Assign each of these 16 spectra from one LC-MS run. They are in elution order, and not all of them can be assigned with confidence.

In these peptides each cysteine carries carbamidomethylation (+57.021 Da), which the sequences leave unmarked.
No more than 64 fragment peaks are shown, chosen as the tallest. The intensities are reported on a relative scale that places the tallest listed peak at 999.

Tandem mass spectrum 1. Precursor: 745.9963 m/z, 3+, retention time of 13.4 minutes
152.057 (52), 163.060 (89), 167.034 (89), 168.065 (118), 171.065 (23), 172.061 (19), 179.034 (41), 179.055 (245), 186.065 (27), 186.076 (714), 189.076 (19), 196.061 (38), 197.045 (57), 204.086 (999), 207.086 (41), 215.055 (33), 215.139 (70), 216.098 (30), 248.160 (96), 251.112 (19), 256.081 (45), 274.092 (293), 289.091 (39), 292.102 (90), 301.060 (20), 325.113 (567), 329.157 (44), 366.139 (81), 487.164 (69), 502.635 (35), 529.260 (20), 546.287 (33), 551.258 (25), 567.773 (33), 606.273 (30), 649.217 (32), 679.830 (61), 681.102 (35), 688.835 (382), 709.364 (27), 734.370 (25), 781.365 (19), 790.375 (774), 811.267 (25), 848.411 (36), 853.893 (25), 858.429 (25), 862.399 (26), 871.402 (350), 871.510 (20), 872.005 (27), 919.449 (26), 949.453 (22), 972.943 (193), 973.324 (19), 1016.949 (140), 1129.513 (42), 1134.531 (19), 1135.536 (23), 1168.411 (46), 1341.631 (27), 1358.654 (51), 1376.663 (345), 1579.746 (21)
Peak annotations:
mz,ion
168.07,HexNAc-2H2O oxonium
186.08,HexNAc-H2O oxonium
204.09,HexNAc oxonium
215.14,a2
216.10,SQ internal
248.16,y2
274.09,NeuAc-H2O oxonium
292.10,NeuAc oxonium
366.14,HexHexNAc oxonium
529.26,b5
567.77,y10++
606.27,y5
688.84,Y0++
734.37,y6
790.38,Y1++
848.41,y7
919.45,y8
1129.51,b10
1134.53,y10
1135.54,y10 isotope
1376.66,Y0
1579.75,Y1
Leading candidate: EISQANKNEDTK with O-linked sugar of composition HexNAc2Hex1NeuAc1 (+859.307 Da); the site is not settled
Estimated confidence: highly likely, 90%
Alternatives: none in contention

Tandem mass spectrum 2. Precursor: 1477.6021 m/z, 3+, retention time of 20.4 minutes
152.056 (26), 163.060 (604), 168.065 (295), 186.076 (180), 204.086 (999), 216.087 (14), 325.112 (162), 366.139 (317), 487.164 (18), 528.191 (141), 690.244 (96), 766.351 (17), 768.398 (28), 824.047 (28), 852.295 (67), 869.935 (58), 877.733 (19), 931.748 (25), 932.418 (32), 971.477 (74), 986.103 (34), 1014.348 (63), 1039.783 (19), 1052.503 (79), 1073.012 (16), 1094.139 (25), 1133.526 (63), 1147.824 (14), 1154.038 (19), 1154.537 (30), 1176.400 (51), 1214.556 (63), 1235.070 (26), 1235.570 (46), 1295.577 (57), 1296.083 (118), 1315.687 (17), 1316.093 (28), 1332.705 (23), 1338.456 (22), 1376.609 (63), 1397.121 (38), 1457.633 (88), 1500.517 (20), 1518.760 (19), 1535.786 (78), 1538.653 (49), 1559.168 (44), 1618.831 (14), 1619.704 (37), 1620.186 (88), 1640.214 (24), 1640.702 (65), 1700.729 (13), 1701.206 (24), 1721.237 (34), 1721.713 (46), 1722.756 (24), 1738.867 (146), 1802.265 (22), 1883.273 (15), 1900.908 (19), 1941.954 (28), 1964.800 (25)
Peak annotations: nothing assigned
Leading candidate: unassigned

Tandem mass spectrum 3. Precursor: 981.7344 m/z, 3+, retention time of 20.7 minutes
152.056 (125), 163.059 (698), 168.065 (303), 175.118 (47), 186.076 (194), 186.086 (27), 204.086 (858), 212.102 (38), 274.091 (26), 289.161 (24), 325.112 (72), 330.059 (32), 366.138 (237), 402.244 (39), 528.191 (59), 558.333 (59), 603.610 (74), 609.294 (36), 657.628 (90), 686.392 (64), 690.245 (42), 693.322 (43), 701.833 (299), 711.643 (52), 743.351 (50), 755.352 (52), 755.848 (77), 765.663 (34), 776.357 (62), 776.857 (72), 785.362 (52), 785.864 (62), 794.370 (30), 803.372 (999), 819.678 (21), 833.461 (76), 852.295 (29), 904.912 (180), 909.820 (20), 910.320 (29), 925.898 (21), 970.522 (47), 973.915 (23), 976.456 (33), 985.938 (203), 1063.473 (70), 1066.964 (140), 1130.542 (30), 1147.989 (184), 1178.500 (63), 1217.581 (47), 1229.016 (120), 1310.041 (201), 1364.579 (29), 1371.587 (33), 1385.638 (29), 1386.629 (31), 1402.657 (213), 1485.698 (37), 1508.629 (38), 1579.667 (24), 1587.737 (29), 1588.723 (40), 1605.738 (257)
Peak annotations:
mz,ion
168.07,HexNAc-2H2O oxonium
175.12,y1
186.08,HexNAc-H2O oxonium
186.09,b2
204.09,HexNAc oxonium
289.16,y2
366.14,HexHexNAc oxonium
402.24,y3
528.19,Hex2HexNAc oxonium
558.33,y5
603.61,Y2+++
609.29,y10++
657.63,Y3+++
686.39,y6
701.83,Y0++
711.64,Y4+++
765.66,Y5+++
803.37,Y1++
833.46,y7
904.91,Y2++
970.52,y8
985.94,Y3++
1066.96,Y4++
1130.54,y9
1147.99,Y5++
1217.58,y10
1402.66,Y0
1605.74,Y1
Leading candidate: N[+1540.5285]ASCHFQGVINR
Estimated confidence: highly likely, 90%
Alternatives: none in contention
Calculated monoisotopic mass: 2942.1857 Da

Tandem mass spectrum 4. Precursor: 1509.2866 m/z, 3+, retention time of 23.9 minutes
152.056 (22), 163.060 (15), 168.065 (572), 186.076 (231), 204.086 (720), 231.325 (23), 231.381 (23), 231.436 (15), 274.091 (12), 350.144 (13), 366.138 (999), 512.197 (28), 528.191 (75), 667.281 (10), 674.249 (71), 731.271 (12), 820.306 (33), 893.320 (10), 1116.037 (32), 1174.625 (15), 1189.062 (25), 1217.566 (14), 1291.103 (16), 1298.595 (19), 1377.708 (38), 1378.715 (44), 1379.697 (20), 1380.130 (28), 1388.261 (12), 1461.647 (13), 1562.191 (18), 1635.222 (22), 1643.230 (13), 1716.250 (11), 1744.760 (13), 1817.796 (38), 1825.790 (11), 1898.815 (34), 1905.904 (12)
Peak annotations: nothing assigned
Leading candidate: none found

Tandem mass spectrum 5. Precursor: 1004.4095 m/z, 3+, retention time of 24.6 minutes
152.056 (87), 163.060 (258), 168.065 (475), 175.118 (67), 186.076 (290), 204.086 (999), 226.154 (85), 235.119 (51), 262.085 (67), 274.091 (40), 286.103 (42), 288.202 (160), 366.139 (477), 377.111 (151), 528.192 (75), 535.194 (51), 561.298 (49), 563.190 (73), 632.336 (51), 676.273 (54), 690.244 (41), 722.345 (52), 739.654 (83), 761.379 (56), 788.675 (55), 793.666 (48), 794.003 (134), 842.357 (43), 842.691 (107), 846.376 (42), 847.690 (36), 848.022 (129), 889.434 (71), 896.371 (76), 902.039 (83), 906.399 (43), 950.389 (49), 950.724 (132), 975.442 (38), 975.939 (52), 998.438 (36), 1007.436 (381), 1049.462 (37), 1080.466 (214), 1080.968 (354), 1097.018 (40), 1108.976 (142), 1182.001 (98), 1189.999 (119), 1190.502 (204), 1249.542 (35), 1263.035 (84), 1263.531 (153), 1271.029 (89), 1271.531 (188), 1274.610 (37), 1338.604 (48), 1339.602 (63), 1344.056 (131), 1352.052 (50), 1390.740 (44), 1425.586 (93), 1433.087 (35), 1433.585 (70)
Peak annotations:
mz,ion
168.07,HexNAc-2H2O oxonium
186.08,HexNAc-H2O oxonium
204.09,HexNAc oxonium
226.15,PK internal
262.09,b2
366.14,HexHexNAc oxonium
377.11,b3
528.19,Hex2HexNAc oxonium
535.19,a4
563.19,b4
676.27,b5
739.65,Y2+++
793.67,Y3+++
794.00,Y3+++ isotope
846.38,y14-H2O++
847.69,Y4+++
1007.44,Y1++
1080.47,Y1+Fuc++
1080.97,Y1+Fuc++ isotope
1108.98,Y2++
1182.00,Y2+Fuc++
1190.00,Y3++
1190.50,Y3++ isotope
1271.03,Y4++
1271.53,Y4++ isotope
1352.05,Y5++
Leading candidate: TCDWLPKPN[+1200.4280]M[+15.9949]SASCK
Estimated confidence: highly likely, 90%
Alternatives: none in contention
Calculated monoisotopic mass: 3010.2128 Da

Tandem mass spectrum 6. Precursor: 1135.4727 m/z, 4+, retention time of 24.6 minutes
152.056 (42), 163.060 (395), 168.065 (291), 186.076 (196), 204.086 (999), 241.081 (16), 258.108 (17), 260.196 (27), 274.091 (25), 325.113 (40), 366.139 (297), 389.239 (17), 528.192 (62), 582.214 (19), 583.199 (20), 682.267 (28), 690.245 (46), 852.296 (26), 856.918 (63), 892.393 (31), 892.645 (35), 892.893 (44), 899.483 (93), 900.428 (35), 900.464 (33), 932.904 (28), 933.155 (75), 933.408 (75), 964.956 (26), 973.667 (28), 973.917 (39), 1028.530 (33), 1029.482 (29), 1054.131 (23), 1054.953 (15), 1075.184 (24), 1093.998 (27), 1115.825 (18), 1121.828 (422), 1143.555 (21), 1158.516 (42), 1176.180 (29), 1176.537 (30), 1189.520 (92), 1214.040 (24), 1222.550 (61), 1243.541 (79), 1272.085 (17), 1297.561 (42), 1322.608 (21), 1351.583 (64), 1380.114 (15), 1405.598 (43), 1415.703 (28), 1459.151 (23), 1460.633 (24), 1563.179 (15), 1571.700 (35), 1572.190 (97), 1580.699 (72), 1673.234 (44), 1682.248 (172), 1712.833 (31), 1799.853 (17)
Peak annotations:
mz,ion
168.07,HexNAc-2H2O oxonium
186.08,HexNAc-H2O oxonium
204.09,HexNAc oxonium
258.11,QE internal
260.20,y2
366.14,HexHexNAc oxonium
389.24,y3
528.19,Hex2HexNAc oxonium
856.92,y16++
892.39,Y2++++
892.65,Y2++++ isotope
892.89,Y2++++ 2nd isotope
899.48,y8
900.43,y17++
932.90,Y3++++
933.16,Y3++++ isotope
933.41,Y3++++ 2nd isotope
964.96,y18++
1028.53,y9
1029.48,y19++
1054.13,Y0+++
1094.00,y20++
1121.83,Y1+++
1143.56,y10
1158.52,y21++
1189.52,Y2+++
1214.04,y22-NH3++
1222.55,y22++
1243.54,Y3+++
1272.09,y23++
1297.56,Y4+++
1322.61,y24++
1351.58,Y5+++
1380.11,y25++
1415.70,y13
1459.15,y27++
1580.70,Y0++
1682.25,Y1++
1712.83,y16
1799.85,y17
Leading candidate: ENGTDTVQEEEESPAEGSKDEPGEQVELK plus an N-glycan near 1378 Da; its composition is open
Estimated confidence: highly likely, 90%
Alternatives: none in contention

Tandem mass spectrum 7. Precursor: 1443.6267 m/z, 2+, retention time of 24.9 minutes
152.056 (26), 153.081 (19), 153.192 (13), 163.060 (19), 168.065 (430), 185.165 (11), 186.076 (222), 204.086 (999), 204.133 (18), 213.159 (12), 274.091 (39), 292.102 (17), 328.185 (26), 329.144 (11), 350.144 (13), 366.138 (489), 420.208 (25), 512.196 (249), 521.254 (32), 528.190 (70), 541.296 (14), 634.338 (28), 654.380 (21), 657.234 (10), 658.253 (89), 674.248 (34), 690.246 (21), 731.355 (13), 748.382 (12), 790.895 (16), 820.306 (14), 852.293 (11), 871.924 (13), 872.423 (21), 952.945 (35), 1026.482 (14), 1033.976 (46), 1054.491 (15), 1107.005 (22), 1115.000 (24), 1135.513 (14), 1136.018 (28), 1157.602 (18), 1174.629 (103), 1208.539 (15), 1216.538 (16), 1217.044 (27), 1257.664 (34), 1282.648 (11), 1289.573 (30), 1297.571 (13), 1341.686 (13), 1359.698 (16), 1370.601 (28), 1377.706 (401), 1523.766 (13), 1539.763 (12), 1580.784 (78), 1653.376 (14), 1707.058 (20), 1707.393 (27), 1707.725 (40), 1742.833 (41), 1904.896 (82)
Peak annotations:
mz,ion
168.07,HexNAc-2H2O oxonium
185.17,a2
186.08,HexNAc-H2O oxonium
204.09,HexNAc oxonium
204.13,y2
213.16,b2
328.19,b3
329.14,DVN internal
366.14,HexHexNAc oxonium
420.21,y4
512.20,HexHexNAcFuc oxonium
521.25,y5
528.19,Hex2HexNAc oxonium
541.30,b5
634.34,y6
654.38,b6
731.36,y7-NH3
748.38,y7
790.90,Y2++
871.92,Y3++
872.42,Y3++ isotope
952.95,Y4++
1033.98,Y5++
1174.63,Y0
1377.71,Y1
1523.77,Y1+Fuc
1580.78,Y2
1742.83,Y3
1904.90,Y4
Leading candidate: IVDVNLTSEGK with an N-glycan of about 1712 Da, composition not settled
Estimated confidence: highly likely, 90%
Alternatives: none in contention

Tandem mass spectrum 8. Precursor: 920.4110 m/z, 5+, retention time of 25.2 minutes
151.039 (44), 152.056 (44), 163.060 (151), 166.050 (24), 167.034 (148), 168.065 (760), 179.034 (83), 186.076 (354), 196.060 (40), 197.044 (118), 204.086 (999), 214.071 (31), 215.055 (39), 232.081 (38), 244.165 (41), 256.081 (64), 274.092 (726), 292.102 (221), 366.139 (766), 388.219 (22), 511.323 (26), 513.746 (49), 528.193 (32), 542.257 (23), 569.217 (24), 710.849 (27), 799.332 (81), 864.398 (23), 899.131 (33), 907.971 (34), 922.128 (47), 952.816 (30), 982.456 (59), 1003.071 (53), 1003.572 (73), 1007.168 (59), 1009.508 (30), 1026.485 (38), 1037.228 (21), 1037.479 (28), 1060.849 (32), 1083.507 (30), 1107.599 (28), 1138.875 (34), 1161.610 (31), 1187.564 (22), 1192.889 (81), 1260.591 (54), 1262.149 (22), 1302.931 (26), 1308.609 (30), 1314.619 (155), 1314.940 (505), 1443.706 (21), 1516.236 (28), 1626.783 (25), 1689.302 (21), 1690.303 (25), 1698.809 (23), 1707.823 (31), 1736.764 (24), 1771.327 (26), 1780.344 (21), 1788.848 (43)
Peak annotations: nothing assigned
Leading candidate: no confident match

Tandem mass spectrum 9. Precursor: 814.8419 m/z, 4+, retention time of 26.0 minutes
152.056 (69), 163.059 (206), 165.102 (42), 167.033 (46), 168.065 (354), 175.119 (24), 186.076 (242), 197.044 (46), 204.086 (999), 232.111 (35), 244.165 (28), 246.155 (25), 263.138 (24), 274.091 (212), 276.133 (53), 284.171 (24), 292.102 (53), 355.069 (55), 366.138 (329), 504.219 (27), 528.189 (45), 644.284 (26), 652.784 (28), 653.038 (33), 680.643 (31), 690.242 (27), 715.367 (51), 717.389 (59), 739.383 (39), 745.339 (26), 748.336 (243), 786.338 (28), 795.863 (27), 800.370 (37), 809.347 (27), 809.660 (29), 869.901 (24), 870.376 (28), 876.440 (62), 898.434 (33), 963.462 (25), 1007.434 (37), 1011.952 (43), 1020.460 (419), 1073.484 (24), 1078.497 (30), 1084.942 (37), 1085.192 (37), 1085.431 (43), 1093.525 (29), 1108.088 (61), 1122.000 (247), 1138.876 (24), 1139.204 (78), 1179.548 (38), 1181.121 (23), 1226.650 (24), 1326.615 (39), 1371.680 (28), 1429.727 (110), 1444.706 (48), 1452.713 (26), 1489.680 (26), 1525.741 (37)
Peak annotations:
mz,ion
168.07,HexNAc-2H2O oxonium
175.12,y1
186.08,HexNAc-H2O oxonium
204.09,HexNAc oxonium
246.16,y2
366.14,HexHexNAc oxonium
528.19,Hex2HexNAc oxonium
652.78,Y3++++
653.04,Y3++++ isotope
680.64,Y0+++
739.38,y7
745.34,y13++
748.34,Y1+++
795.86,y14++
876.44,y8
1020.46,Y0++
1078.50,y10
1122.00,Y1++
1179.55,y11
1326.62,y12
1489.68,y13
Leading candidate: NSTFTYFTSDHGGHLEAR carrying about 1216 Da of N-glycan of unsettled composition
Estimated confidence: highly likely, 90%
Alternatives: none in contention

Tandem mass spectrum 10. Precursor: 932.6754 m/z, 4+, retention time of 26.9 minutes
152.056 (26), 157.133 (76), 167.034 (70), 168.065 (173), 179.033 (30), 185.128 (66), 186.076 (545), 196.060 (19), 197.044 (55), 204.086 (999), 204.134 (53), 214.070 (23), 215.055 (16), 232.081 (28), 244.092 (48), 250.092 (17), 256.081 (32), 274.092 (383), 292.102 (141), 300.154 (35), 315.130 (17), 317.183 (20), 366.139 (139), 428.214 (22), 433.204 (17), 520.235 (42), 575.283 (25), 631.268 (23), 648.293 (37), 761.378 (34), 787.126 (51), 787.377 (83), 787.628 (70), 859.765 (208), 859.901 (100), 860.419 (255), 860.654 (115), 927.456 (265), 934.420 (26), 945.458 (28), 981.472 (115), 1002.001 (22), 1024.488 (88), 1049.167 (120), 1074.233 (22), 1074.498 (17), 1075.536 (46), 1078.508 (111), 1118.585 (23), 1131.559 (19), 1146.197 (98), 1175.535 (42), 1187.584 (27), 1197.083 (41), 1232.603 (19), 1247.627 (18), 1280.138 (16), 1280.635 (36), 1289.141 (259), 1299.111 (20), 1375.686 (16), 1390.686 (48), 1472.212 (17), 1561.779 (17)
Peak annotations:
mz,ion
157.13,a2
168.07,HexNAc-2H2O oxonium
185.13,b2
186.08,HexNAc-H2O oxonium
204.09,HexNAc oxonium
204.13,y2
244.09,DQ internal
274.09,NeuAc-H2O oxonium
292.10,NeuAc oxonium
300.15,b3
315.13,ADQ internal
366.14,HexHexNAc oxonium
428.21,b4
433.20,y4
520.24,y5
575.28,b5
631.27,y6-NH3
648.29,y6
761.38,y7
859.77,Y0+++
927.46,Y1+++
945.46,y16++
1002.00,y17++
1074.50,b9
1075.54,y18++
1118.59,y10
1187.58,b20++
1197.08,y20++
1232.60,y21++
1247.63,y11
1289.14,Y0++
1375.69,y12
1390.69,Y1++
Leading candidate: LADQFLEEQKQETQKIQSNDGK plus O-linked sugar of composition HexNAc2Hex1NeuAc2 (+1150.402 Da), site not determined
Estimated confidence: highly likely, 90%
Alternatives: none in contention

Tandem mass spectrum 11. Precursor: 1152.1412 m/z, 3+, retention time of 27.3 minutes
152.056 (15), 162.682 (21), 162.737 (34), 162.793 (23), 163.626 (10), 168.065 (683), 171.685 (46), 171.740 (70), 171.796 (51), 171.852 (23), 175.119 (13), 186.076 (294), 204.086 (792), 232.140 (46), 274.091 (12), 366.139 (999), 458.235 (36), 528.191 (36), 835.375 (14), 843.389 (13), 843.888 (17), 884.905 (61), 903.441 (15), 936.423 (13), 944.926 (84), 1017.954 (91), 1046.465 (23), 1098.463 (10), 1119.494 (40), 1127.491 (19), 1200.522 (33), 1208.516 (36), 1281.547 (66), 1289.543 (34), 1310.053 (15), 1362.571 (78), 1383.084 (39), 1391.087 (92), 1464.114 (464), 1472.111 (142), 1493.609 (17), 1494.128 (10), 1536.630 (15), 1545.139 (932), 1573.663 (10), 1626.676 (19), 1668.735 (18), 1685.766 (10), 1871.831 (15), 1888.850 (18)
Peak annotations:
mz,ion
168.07,HexNAc-2H2O oxonium
175.12,y1
186.08,HexNAc-H2O oxonium
204.09,HexNAc oxonium
232.14,y2
366.14,HexHexNAc oxonium
458.24,y4
528.19,Hex2HexNAc oxonium
843.39,Y0++
843.89,Y0++ isotope
903.44,y8
944.93,Y1++
1017.95,Y1+Fuc++
1046.47,Y2++
1119.49,Y2+Fuc++
1127.49,Y3++
1208.52,Y4++
1289.54,Y5++
1685.77,Y0
1888.85,Y1
Leading candidate: GFN[+1768.6395]FSTESMARPEGR
Estimated confidence: highly likely, 90%
Alternatives: none in contention
Calculated monoisotopic mass: 3453.4023 Da

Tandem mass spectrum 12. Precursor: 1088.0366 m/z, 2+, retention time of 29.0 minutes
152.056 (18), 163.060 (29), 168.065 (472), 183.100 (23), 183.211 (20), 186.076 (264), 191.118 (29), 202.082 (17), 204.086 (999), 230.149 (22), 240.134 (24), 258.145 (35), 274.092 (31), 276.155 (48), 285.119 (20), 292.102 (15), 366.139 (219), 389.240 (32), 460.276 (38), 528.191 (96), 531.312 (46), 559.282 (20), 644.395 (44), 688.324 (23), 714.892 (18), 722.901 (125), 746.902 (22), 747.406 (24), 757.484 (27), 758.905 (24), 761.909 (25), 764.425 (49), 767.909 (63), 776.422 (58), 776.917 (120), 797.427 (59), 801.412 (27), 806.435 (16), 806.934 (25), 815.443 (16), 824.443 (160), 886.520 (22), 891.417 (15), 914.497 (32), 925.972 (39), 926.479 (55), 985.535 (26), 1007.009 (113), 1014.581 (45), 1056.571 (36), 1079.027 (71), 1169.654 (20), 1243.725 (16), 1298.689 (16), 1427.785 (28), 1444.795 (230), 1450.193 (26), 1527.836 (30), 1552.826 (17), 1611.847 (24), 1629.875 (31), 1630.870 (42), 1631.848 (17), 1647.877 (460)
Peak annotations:
mz,ion
168.07,HexNAc-2H2O oxonium
186.08,HexNAc-H2O oxonium
202.08,b2
204.09,HexNAc oxonium
230.15,TK internal
258.15,y2-H2O
276.16,y2
285.12,b3-H2O
366.14,HexHexNAc oxonium
389.24,y3
460.28,y4
528.19,Hex2HexNAc oxonium
531.31,y5
559.28,b5
644.40,y6
688.32,b6
722.90,Y0++
757.48,y7
801.41,b7
824.44,Y1++
886.52,y8
914.50,b8
925.97,Y2++
926.48,Y2++ isotope
985.54,b9
1007.01,Y3++
1014.58,y9
1056.57,b10
1169.65,b11
1243.73,y11
1298.69,b12
1444.80,Y0
1647.88,Y1
Leading candidate: N[+730.2644]STKQEILAALEK
Estimated confidence: highly likely, 90%
Alternatives: none in contention
Calculated monoisotopic mass: 2174.0577 Da

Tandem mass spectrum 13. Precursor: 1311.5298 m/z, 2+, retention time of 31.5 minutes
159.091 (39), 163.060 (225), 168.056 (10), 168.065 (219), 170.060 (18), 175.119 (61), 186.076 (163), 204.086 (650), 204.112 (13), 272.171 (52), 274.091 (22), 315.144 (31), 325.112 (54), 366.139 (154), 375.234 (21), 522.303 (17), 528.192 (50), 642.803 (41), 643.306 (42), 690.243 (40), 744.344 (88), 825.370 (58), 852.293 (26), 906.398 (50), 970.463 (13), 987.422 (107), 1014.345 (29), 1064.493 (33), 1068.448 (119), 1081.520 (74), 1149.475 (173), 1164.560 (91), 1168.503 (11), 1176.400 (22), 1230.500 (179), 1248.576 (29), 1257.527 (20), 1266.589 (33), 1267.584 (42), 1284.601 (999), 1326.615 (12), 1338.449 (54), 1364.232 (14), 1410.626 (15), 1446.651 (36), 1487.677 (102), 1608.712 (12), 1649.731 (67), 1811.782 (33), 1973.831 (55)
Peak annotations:
mz,ion
159.09,Imm-W
168.07,HexNAc-2H2O oxonium
175.12,y1
186.08,HexNAc-H2O oxonium
204.09,HexNAc oxonium
315.14,b2
366.14,HexHexNAc oxonium
375.23,y3
522.30,y4
528.19,Hex2HexNAc oxonium
642.80,Y1++
643.31,Y1++ isotope
744.34,Y2++
825.37,Y3++
906.40,Y4++
987.42,Y5++
1081.52,Y0
1284.60,Y1
1487.68,Y2
1649.73,Y3
1811.78,Y4
1973.83,Y5
Leading candidate: WQMN[+1540.5285]FTVR
Estimated confidence: highly likely, 90%
Alternatives: none in contention
Calculated monoisotopic mass: 2621.0460 Da

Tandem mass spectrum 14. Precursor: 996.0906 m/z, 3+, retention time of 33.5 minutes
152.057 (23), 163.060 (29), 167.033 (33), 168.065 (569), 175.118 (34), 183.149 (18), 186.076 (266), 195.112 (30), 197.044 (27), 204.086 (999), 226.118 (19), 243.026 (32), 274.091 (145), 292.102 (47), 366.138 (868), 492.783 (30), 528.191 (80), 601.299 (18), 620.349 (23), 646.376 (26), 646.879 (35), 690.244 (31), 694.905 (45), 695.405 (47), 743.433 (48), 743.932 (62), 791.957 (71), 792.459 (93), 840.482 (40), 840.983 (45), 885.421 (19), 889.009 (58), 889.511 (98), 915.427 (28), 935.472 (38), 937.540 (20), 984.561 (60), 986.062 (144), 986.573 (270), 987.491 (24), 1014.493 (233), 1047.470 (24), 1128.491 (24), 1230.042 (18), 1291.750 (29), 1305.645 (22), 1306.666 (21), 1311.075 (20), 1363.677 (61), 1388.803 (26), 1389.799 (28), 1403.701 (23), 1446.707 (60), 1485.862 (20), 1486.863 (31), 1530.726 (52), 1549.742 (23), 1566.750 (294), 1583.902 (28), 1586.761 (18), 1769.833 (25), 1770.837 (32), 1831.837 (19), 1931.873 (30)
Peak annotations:
mz,ion
168.07,HexNAc-2H2O oxonium
175.12,y1
186.08,HexNAc-H2O oxonium
204.09,HexNAc oxonium
366.14,HexHexNAc oxonium
528.19,Hex2HexNAc oxonium
620.35,y5
885.42,Y2++
935.47,y7
1047.47,Y4++
1128.49,Y5++
1363.68,Y0
1566.75,Y1
1769.83,Y2
1770.84,Y2 isotope
1931.87,Y3
Leading candidate: NNTVWEFANIR, glycosylated (about 1623 Da of glycan, composition uncertain)
Estimated confidence: highly likely, 90%
Alternatives: none in contention

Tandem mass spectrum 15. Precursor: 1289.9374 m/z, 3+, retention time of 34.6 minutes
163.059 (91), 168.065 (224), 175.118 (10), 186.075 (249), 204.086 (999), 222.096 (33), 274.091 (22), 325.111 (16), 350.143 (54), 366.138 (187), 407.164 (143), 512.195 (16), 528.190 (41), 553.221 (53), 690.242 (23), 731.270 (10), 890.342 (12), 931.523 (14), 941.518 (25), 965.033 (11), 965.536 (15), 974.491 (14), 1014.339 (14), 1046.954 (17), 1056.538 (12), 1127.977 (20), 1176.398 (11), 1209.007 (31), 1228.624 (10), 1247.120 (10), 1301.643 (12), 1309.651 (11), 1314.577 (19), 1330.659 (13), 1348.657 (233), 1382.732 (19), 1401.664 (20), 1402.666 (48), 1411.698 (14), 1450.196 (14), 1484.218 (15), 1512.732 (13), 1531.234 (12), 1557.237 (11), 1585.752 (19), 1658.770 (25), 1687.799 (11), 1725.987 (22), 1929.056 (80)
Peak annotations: nothing assigned
Leading candidate: not identified

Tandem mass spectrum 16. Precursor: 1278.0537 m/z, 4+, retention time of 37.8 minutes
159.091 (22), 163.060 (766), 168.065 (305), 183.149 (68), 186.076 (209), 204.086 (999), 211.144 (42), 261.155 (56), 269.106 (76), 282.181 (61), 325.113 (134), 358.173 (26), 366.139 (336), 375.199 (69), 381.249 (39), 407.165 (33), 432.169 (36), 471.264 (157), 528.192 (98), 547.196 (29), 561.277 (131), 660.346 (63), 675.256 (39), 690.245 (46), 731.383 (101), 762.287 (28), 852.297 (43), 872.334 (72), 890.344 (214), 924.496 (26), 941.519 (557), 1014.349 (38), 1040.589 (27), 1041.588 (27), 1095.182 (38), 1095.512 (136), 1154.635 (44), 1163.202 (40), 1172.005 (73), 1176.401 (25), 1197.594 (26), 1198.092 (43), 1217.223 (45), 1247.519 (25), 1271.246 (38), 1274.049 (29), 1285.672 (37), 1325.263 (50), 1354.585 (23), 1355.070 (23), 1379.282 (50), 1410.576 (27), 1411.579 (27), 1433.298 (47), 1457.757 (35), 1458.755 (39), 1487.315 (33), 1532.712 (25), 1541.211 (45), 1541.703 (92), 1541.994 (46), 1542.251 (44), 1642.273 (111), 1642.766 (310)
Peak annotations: nothing assigned
Leading candidate: not identified

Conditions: Digest: trypsin. Fragmentation = HCD.